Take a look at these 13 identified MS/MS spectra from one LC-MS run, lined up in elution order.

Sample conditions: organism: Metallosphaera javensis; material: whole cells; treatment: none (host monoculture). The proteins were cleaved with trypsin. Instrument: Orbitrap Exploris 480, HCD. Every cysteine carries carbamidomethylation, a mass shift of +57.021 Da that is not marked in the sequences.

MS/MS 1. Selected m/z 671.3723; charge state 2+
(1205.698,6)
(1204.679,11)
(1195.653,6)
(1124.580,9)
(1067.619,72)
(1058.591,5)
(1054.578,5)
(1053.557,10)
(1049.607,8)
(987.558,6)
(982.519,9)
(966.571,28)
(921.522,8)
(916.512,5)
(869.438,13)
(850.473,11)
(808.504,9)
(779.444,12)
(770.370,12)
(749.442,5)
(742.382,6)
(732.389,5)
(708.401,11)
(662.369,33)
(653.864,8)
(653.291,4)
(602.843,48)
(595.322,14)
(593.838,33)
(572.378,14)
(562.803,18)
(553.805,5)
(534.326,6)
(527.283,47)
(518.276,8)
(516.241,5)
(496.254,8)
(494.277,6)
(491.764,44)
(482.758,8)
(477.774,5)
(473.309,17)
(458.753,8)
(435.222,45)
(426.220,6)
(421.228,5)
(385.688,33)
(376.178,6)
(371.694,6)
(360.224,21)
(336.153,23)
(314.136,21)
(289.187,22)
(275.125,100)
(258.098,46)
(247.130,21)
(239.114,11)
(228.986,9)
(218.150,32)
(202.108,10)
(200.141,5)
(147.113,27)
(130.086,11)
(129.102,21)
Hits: {"HHTGTHVVLAAAK": "very high"}
Precursor error: -0.9 ppm | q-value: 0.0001 | Residues whose order the peaks leave open: G4-T5
Marked peaks: 129.102 y1-H2O | 130.086 y1-NH3 | 147.113 y1 | 200.141 y2-H2O | 218.150 y2 | 239.114 int. HT | 247.130 a2 | 275.125 b2 | 289.187 y3 | 336.153 b6++ | 360.224 y4 | 385.688 b7++ | 426.220 b8-H2O++ | 435.222 b8++ | 473.309 y5 | 482.758 b9-H2O++ | 491.764 b9++ | 518.276 b10-H2O++ | 527.283 b10++ | 562.803 b11++ | 572.378 y6 | 593.838 y12-H2O++ | 602.843 y12++ | 653.291 b6-H2O | 662.369 parent-H2O++ | 770.370 b7 | 808.504 y8 | 869.438 b8 | 966.571 y10 | 982.519 b9 | 1049.607 y11-H2O | 1053.557 b10 | 1067.619 y11 | 1204.679 y12

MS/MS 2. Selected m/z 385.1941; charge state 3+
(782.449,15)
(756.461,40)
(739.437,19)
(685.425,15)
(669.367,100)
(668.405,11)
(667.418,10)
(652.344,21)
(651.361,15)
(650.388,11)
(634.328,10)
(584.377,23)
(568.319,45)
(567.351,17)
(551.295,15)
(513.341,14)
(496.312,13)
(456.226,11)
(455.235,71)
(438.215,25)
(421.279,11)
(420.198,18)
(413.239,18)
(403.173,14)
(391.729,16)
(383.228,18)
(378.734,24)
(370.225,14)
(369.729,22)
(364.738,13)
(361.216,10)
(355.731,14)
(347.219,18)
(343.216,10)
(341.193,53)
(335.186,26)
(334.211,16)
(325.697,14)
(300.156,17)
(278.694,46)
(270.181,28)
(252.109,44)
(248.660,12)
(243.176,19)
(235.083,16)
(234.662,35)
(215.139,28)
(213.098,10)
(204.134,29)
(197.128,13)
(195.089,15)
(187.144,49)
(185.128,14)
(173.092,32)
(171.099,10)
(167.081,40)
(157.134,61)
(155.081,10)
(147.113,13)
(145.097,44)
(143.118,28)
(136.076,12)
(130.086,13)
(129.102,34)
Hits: {"EMEIQHPAAK": "high"}
Precursor error: +0.6 ppm | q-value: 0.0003 | Residues whose order the peaks leave open: E1-I4, Q5-P7
Marked peaks: 129.102 y1-H2O | 130.086 y1-NH3 | 145.097 y3++ | 147.113 y1 | 634.328 y6-NH3 | 651.361 y6

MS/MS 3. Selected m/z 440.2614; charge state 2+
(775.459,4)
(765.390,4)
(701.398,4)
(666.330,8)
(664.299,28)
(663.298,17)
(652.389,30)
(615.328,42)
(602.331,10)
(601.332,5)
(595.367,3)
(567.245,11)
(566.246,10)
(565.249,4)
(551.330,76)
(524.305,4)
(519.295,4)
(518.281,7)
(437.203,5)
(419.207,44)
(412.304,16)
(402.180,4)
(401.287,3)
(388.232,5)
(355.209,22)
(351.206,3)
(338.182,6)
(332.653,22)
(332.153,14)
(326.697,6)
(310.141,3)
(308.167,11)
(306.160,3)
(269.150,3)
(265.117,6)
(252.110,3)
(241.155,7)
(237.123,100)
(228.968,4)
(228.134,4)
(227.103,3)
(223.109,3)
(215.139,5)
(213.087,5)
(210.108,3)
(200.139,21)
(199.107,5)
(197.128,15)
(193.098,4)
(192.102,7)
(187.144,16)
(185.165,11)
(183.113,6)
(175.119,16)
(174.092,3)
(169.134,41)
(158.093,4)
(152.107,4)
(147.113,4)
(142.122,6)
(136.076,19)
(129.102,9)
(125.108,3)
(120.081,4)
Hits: {"NLGGHLIR": "high"}
Precursor error: -0.4 ppm | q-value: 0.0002 | Residues whose order the peaks leave open: N1-L2, G4-H5
Marked peaks: 158.093 y1-NH3 | 175.119 y1 | 200.139 a2 | 228.134 b2 | 326.697 y6++ | 401.287 y3 | 595.367 y5 | 652.389 y6

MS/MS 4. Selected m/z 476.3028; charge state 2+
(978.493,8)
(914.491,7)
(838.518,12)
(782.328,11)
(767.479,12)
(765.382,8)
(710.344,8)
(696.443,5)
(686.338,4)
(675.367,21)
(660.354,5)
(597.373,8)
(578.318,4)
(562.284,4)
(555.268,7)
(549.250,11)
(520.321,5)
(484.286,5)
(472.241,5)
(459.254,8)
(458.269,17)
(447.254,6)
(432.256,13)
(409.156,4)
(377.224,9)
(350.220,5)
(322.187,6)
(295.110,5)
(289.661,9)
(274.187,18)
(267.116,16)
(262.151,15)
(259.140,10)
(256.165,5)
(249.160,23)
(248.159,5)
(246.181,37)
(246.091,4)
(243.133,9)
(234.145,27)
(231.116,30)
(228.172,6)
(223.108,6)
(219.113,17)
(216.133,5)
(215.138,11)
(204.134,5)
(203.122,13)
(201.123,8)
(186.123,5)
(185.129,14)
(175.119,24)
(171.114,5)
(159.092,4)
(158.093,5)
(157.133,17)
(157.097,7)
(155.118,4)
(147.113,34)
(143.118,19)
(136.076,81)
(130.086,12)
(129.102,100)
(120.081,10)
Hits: {"IAAVLHVTK": "very high"}
Precursor error: -0.3 ppm | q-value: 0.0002 | Residues whose order the peaks leave open: H6-V7
Marked peaks: 129.102 y1-H2O | 130.086 y1-NH3 | 147.113 y1 | 157.133 a2 | 185.129 b2 | 228.172 a3 | 248.159 y2 | 256.165 b3 | 484.286 y4 | 597.373 y5 | 696.443 y6 | 767.479 y7 | 838.518 y8

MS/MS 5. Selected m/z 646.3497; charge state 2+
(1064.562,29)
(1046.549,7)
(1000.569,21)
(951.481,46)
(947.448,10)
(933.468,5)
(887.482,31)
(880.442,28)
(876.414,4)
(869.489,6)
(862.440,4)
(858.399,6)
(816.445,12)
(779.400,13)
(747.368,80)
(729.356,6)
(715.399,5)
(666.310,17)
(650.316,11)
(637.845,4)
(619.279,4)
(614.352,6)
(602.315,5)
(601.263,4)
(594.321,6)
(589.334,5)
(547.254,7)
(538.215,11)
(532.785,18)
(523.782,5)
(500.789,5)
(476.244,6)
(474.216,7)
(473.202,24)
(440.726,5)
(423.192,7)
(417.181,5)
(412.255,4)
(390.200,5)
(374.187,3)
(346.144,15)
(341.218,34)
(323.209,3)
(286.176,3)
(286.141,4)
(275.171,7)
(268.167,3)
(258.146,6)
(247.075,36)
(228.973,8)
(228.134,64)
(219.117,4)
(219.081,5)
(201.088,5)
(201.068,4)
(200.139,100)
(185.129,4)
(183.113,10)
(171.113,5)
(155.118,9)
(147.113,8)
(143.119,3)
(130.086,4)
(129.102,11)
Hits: {"NLLATIKDM[Oxidation]EK": "very high"}
Precursor error: -0.4 ppm | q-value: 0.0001 | Residues whose order the peaks leave open: M9-E10
Marked peaks: 129.102 y1-H2O | 130.086 y1-NH3 | 147.113 y1 | 185.129 int. LA | 200.139 a2 | 228.134 b2 | 258.146 y2-H2O | 268.167 int. LAT-H2O | 286.176 int. LAT | 323.209 b3-H2O | 341.218 b3 | 390.200 y6++ | 412.255 b4 | 423.192 y3 | 440.726 y7++ | 474.216 y4-CH4SO | 476.244 y8++ | 500.789 y9-CH4SO++ | 523.782 y9-H2O++ | 532.785 y9++ | 538.215 y4 | 589.334 y10++ | 602.315 y5-CH4SO | 614.352 parent-CH4SO++ | 637.845 parent-NH3++ | 666.310 y5 | 715.399 y6-CH4SO | 779.400 y6 | 816.445 y7-CH4SO | 862.440 y7-H2O | 880.442 y7 | 887.482 y8-CH4SO | 933.468 y8-H2O | 951.481 y8 | 1000.569 y9-CH4SO | 1046.549 y9-H2O | 1064.562 y9
Another precursor seems to contribute: MDVAEPPYDQK (2+), giving 247.075 b2 | 275.171 y2 | 346.144 b3 | 417.181 b4 | 650.316 y5 | 747.368 y6 | 876.414 y7 | 947.448 y8

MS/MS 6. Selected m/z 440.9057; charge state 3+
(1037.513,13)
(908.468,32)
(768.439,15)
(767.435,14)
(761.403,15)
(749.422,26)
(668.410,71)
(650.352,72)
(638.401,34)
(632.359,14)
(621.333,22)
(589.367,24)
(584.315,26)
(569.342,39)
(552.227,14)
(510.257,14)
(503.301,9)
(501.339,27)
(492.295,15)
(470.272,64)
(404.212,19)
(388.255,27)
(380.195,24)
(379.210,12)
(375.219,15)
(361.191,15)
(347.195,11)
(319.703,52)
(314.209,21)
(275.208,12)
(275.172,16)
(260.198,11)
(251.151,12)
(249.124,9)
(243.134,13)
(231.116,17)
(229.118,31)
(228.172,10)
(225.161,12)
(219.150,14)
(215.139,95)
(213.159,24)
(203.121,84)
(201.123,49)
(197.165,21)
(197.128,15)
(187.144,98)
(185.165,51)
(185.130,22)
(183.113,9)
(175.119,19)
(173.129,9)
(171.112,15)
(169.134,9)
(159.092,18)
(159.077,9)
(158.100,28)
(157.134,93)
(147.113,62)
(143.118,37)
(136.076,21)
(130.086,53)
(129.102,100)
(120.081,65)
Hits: {"AIVEFEEEVKK": "very high"}
Precursor error: -1.5 ppm | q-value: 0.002 | Residues whose order the peaks leave open: A1-I2, E7-V9
Marked peaks: 120.081 imm F | 129.102 y1-H2O | 130.086 y1-NH3 | 147.113 y1 | 157.134 a2 | 185.130 b2 | 275.208 y2 | 510.257 y8-H2O++ | 632.359 y5 | 761.403 y6 | 908.468 y7 | 1037.513 y8
Another precursor seems to contribute: MVFVEGAK (2+), giving 231.116 b2 | 275.172 y3 | 404.212 y4 | 650.352 y6 | 749.422 y7

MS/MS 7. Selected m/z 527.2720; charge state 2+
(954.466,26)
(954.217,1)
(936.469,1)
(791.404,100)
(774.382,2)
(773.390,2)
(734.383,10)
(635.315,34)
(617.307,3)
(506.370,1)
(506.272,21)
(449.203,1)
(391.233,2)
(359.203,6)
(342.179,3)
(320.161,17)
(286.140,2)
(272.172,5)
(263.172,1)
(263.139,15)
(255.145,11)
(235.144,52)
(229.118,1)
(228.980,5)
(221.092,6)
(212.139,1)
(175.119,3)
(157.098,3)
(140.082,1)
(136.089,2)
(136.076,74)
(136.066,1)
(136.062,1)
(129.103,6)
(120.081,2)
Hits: {"VYGVEFSPR": "very high"}
Precursor error: +0.3 ppm | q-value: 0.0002 | Residues whose order the peaks leave open: none
Marked peaks: 120.081 imm F | 129.103 int. GV-CO | 136.076 imm Y | 157.098 int. GV | 175.119 y1 | 221.092 int. YG | 229.118 int. VE | 235.144 a2 | 255.145 y2-NH3 | 263.139 b2 | 272.172 y2 | 286.140 int. GVE | 320.161 b3 | 342.179 y3-NH3 | 359.203 y3 | 449.203 int. YGVE | 506.272 y4 | 617.307 y5-H2O | 635.315 y5 | 734.383 y6 | 773.390 y7-H2O | 774.382 y7-NH3 | 791.404 y7 | 954.466 y8

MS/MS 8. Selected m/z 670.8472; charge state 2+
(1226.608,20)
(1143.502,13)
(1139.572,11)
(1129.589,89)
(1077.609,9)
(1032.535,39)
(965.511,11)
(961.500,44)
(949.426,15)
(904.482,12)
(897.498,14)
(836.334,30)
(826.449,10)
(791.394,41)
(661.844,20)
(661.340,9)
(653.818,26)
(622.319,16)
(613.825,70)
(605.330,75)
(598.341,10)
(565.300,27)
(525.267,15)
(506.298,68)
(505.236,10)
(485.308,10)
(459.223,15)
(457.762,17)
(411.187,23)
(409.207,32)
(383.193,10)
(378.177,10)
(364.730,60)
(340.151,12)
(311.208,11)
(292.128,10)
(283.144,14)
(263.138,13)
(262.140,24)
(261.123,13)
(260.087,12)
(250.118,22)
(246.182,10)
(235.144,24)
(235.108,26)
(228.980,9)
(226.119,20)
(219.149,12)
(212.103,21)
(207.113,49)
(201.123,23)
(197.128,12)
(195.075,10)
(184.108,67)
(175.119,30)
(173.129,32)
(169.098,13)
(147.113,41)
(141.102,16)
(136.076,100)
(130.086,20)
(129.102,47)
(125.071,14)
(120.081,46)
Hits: {"NPPAGLGEPVFDK": "very high"}
Precursor error: +2.0 ppm | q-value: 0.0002 | Residues whose order the peaks leave open: G7-E8, P9-V10
Marked peaks: 120.081 imm F | 129.102 y1-H2O | 130.086 y1-NH3 | 141.102 int. PA-CO | 147.113 y1 | 169.098 int. PA | 184.108 a2 | 195.075 b2-NH3 | 197.128 int. PV | 212.103 b2 | 226.119 int. PAG | 262.140 y2 | 292.128 b3-NH3 | 383.193 int. GEPV | 409.207 y3 | 459.223 int. PVFD | 525.267 int. PAGLGE | 565.300 y11++ | 605.330 y5 | 613.825 y12++ | 661.844 parent-H2O++ | 791.394 y7 | 904.482 y8 | 961.500 y9 | 1032.535 y10 | 1129.589 y11

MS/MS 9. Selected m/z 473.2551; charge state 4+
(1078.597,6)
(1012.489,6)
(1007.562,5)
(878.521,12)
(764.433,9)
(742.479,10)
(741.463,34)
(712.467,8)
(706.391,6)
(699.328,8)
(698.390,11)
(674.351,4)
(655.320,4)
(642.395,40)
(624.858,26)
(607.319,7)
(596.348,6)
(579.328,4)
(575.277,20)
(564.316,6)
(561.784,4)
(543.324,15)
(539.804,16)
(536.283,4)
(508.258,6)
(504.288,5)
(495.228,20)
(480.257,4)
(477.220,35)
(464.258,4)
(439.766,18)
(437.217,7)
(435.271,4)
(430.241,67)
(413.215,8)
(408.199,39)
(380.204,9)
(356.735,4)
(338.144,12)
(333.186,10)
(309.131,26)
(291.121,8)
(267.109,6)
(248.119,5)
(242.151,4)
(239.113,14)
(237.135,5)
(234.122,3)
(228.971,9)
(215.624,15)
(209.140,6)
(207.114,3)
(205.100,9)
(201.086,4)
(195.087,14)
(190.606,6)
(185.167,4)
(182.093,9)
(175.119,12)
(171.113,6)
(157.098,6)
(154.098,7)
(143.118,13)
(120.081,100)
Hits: {"HGNVSFGIAEHVVIPGTR": "very high"}
Precursor error: +0.3 ppm | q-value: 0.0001 | Residues whose order the peaks leave open: H1-G2, G16-T17
Marked peaks: 120.081 imm F | 143.118 int. GI-CO | 171.113 int. GI | 175.119 y1 | 195.087 b2 | 201.086 int. AE | 207.114 y4-NH3++ | 209.140 int. HV-CO | 215.624 y4++ | 237.135 int. HV | 239.113 b5-H2O++ | 242.151 int. GIA | 248.119 b5++ | 267.109 int. EH | 291.121 b3-H2O | 309.131 b3 | 333.186 y3 | 338.144 int. AEH | 380.204 a4 | 408.199 b4 | 413.215 y4-NH3 | 430.241 y4 | 437.217 int. AEHV | 439.766 y8++ | 477.220 b5-H2O | 495.228 b5 | 504.288 y9++ | 539.804 y10++ | 543.324 y5 | 575.277 b11++ | 596.348 y11++ | 624.858 y12++ | 642.395 y6 | 674.351 b13++ | 698.390 y13++ | 699.328 b7 | 741.463 y7 | 878.521 y8 | 1007.562 y9 | 1012.489 b10 | 1078.597 y10

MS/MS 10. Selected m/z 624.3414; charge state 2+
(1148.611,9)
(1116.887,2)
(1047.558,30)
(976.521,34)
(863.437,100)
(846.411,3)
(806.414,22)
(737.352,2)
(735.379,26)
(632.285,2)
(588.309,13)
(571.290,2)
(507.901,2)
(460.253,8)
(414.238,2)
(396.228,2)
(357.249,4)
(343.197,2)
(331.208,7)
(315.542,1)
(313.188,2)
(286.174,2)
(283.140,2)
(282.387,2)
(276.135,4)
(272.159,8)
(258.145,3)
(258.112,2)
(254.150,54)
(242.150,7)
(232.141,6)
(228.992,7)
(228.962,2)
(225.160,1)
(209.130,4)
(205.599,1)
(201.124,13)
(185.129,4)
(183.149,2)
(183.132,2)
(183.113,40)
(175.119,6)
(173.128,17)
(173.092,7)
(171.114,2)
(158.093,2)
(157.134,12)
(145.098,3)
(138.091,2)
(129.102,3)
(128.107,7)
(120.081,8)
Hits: {"VTALGAFQEVGR": "very high"}
Precursor error: +1.0 ppm | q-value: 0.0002 | Residues whose order the peaks leave open: none
Marked peaks: 120.081 imm F | 145.098 int. TA-CO | 157.134 int. AL-CO | 158.093 y1-NH3 | 171.114 int. LG | 173.092 int. TA | 173.128 a2 | 175.119 y1 | 183.113 b2-H2O | 185.129 int. AL | 201.124 b2 | 232.141 y2 | 242.150 int. ALG | 254.150 b3-H2O | 272.159 b3 | 276.135 int. FQ | 286.174 int. TAL | 313.188 int. ALGA | 331.208 y3 | 343.197 int. TALG | 460.253 y4 | 571.290 y5-NH3 | 588.309 y5 | 735.379 y6 | 806.414 y7 | 846.411 y8-NH3 | 863.437 y8 | 976.521 y9 | 1047.558 y10 | 1148.611 y11

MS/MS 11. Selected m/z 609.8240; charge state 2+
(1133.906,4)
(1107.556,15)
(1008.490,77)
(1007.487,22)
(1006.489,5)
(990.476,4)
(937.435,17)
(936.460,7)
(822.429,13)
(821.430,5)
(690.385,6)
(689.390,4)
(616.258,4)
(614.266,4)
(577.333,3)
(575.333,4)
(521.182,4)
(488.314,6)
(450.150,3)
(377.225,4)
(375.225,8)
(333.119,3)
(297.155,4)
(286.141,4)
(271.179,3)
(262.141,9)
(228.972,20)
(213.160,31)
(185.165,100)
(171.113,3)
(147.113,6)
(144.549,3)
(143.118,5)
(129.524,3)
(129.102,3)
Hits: {"IVADMNSLLDK": "very high"}
Precursor error: +0.7 ppm | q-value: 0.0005 | Residues whose order the peaks leave open: I1-V2, A3-M5
Marked peaks: 129.102 y1-H2O | 143.118 int. VA-CO | 147.113 y1 | 171.113 int. VA | 185.165 a2 | 213.160 b2 | 262.141 y2 | 286.141 int. VAD | 375.225 y3 | 488.314 y4 | 575.333 y5 | 689.390 y6 | 1006.489 y9

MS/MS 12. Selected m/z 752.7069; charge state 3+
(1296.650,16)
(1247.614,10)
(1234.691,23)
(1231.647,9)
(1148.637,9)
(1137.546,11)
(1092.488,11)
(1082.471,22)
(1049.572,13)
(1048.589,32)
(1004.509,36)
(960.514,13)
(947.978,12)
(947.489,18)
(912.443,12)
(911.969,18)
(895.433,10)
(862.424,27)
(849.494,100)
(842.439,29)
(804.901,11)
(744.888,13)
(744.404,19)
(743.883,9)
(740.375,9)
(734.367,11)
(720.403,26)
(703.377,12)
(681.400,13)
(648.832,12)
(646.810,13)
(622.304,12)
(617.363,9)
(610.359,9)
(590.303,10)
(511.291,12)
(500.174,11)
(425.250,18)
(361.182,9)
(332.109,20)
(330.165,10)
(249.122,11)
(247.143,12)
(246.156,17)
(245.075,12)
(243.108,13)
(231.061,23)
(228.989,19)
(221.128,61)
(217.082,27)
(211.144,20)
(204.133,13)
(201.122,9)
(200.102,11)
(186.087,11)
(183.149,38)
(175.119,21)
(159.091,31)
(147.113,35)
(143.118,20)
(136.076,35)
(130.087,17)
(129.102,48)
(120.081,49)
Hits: {"DDTWYGGQVSVAQPAAVNHLK": "high"}
Precursor error: +0.8 ppm | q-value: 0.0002 | Residues whose order the peaks leave open: W4-V9, S10-V11, A12-Q13, P14-A15, A16-L20
Marked peaks: 129.102 y1-H2O | 130.087 y1-NH3 | 136.076 imm Y | 147.113 y1 | 159.091 imm W | 231.061 b2 | 243.108 int. GGQ | 332.109 b3 | 425.250 y8++ | 500.174 b4-H2O | 590.303 int. PAAVNH | 681.400 y6 | 849.494 y8 | 1048.589 y10 | 1234.691 y12

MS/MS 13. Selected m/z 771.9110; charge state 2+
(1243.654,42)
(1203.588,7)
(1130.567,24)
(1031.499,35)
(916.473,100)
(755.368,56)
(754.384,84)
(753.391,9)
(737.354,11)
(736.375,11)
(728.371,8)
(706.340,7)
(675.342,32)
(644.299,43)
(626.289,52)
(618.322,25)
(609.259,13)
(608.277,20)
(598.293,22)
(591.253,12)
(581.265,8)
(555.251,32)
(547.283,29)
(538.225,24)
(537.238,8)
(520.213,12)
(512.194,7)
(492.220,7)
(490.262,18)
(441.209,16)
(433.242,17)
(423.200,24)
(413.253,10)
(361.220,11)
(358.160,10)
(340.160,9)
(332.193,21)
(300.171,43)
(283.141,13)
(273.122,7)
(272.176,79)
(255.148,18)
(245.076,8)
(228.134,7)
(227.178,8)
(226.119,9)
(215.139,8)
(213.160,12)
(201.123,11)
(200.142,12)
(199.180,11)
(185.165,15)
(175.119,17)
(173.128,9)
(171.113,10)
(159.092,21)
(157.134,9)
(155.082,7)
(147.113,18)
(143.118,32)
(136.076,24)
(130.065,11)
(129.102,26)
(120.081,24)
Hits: {"WILVDPLTEDSVR": "very high"}
Precursor error: -1.0 ppm | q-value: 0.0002 | Residues whose order the peaks leave open: W1-I2, P6-L7, T8-D10, S11-V12
Marked peaks: 159.092 imm W | 175.119 y1 | 272.176 a2 | 300.171 b2 | 361.220 y3 | 413.253 b3 | 706.340 y6 | 916.473 y8 | 1031.499 y9 | 1130.567 y10 | 1243.654 y11